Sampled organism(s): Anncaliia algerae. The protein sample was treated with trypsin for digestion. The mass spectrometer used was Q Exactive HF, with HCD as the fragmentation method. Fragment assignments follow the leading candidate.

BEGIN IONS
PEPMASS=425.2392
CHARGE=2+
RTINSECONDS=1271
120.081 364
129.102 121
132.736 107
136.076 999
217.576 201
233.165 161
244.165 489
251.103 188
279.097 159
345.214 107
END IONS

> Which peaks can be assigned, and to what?
129.10 y1-H2O+, 136.08 imm. Y, 244.17 y2+, 251.10 a2+, 279.10 b2+, 345.21 y3+

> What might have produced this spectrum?
YDLLTPK - 98%

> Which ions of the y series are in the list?
y2 and y3.

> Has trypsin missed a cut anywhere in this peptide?
No.

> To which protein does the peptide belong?
phenylalanine--tRNA ligase (H312_01676, A0A059F0S2), residues 44 to 50.